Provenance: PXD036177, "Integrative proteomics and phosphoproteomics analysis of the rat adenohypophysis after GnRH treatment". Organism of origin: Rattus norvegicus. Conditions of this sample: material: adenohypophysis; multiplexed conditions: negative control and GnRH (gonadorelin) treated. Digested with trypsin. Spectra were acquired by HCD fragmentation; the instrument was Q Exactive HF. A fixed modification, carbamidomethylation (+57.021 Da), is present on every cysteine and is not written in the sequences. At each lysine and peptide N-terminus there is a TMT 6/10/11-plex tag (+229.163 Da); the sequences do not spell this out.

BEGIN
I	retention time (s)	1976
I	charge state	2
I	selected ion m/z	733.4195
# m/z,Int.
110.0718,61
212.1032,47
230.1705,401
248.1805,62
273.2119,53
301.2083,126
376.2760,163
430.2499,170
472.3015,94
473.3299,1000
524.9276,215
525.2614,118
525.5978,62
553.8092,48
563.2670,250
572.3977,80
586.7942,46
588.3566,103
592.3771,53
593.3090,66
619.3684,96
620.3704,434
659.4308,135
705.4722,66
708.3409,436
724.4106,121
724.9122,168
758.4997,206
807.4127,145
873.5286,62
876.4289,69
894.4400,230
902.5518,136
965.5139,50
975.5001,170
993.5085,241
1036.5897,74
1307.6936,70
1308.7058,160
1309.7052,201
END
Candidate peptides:
1. AEYDVSVPK (prob. 0.99)
Modified residues: only the fixed ones; Molecular formula: C61[13C]8H110N12[15N]2O20; Calculated mass: 1464.8230 Da; Error: +1.0 ppm; Bonds covered: 8 of 8; Organism: Rattus norvegicus; Precursor neutral mass: 1464.824 Da; Order taken from the database: none
Peak annotations:
tag ion 230.17
a1 273.21
b1 301.21
y1 376.28
b2 430.25
y2 473.33
y3 572.40
b3 593.31
y4 659.43
b4 708.34
precursor-H2O²⁺ 724.41
precursor-NH3²⁺ 724.91
y5 758.50
b5 807.41
y6 873.53
b6-H2O 876.43
b6 894.44
a7 965.51
b7-H2O 975.50
b7 993.51
y7 1036.59